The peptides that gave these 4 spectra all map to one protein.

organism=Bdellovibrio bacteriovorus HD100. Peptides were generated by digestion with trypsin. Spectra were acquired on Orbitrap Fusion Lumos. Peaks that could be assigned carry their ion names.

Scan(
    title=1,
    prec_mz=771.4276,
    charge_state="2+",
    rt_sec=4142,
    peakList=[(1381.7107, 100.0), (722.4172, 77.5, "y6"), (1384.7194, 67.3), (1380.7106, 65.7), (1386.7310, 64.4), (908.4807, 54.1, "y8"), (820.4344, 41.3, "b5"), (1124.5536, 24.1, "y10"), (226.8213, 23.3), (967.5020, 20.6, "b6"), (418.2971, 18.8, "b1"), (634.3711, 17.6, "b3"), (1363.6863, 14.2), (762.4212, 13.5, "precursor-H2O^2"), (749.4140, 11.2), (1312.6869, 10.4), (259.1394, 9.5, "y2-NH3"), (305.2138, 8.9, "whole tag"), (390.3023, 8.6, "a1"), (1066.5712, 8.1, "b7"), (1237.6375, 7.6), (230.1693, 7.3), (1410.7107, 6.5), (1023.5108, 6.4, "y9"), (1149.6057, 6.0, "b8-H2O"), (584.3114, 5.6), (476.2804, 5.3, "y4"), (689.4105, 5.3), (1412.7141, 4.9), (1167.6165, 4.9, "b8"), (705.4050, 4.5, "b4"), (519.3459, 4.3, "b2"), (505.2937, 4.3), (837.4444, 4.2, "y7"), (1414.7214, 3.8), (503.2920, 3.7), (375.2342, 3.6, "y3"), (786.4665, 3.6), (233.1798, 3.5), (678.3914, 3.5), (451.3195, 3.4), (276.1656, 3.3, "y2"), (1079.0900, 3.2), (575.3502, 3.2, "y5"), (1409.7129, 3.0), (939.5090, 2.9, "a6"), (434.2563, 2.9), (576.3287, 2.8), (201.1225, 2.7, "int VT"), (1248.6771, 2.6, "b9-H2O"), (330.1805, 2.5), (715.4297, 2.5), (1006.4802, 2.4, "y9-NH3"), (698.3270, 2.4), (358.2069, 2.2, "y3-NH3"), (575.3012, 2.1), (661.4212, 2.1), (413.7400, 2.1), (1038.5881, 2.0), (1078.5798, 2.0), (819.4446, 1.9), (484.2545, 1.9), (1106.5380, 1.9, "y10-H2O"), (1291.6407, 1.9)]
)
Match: (+304.21)-LTDADFVTVTR (0.99)

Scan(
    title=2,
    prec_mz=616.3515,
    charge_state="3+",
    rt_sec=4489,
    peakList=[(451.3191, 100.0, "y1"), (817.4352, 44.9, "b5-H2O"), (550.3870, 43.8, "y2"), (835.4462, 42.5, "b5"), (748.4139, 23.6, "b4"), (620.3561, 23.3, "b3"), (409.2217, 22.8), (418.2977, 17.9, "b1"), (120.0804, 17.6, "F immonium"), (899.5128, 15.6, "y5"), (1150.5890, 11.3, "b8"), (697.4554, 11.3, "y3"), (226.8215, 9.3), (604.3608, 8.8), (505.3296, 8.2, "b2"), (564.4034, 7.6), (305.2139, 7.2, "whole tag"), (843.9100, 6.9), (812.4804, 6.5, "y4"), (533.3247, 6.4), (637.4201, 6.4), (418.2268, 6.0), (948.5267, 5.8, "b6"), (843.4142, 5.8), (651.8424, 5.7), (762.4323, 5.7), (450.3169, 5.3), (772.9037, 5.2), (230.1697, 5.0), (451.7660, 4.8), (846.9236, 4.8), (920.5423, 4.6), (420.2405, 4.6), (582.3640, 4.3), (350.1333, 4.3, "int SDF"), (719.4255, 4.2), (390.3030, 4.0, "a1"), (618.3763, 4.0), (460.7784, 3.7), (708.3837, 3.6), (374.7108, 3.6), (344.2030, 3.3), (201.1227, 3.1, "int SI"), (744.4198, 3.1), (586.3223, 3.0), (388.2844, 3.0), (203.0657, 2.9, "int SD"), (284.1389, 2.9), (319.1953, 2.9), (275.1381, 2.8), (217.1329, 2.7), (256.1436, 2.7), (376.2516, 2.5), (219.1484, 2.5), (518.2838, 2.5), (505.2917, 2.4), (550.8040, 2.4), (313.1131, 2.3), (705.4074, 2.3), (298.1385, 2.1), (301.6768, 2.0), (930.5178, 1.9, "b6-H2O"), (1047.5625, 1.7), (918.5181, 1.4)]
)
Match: (+304.21)-ISDQSISDFVK(+304.21) (0.99)

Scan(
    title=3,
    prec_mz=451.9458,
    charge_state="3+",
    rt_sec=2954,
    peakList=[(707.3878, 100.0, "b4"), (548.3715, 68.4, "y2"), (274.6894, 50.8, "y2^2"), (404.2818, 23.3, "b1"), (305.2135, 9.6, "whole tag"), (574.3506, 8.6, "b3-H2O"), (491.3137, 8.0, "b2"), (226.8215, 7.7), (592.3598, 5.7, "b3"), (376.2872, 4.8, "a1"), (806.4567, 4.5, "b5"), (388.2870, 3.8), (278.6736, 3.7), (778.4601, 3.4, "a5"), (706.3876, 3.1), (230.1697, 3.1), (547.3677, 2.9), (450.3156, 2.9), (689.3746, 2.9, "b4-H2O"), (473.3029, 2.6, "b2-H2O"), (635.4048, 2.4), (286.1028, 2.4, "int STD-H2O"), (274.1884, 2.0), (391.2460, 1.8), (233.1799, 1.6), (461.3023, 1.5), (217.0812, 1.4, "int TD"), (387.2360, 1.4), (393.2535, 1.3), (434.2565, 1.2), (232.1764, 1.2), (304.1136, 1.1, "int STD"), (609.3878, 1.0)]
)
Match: (+304.21)-VSTDVPK(+304.21) (0.95)

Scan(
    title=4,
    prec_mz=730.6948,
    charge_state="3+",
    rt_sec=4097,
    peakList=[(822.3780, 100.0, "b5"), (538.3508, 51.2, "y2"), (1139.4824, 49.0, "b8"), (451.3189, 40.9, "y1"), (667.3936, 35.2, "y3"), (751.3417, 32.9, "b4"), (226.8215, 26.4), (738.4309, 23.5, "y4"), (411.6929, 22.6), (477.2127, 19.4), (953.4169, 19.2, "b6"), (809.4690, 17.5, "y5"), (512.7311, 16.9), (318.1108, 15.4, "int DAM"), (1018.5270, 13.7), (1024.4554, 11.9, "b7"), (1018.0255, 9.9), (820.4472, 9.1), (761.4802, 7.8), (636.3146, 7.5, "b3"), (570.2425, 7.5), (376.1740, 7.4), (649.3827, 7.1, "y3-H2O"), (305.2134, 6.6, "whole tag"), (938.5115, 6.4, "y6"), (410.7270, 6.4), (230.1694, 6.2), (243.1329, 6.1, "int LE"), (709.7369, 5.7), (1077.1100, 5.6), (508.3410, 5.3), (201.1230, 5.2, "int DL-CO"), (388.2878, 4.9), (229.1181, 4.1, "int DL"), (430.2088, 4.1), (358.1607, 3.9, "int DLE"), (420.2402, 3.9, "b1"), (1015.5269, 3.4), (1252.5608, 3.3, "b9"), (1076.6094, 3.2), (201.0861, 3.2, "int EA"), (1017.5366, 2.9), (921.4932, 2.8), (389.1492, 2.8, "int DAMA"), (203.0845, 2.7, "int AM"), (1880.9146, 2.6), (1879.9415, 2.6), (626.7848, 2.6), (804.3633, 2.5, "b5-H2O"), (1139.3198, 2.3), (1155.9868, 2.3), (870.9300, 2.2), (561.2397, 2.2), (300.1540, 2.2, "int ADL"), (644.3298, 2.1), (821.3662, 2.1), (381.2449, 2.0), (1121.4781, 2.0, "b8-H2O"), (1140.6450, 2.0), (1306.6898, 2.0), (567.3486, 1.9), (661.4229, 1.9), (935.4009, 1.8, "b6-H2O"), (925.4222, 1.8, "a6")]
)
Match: (+304.21)-DSEDAMADLEAAESK(+304.21) (0.99)

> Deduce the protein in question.
Type 2 DNA topoisomerase 6 subunit B (top6B, Q6MJB6).

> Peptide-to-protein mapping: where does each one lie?
LTDADFVTVTR (209-219), VSTDVPK (220-226), ISDQSISDFVK (266-276), DSEDAMADLEAAESK (516-530).

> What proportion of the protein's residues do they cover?
In residues: 44 of 589, or 7%.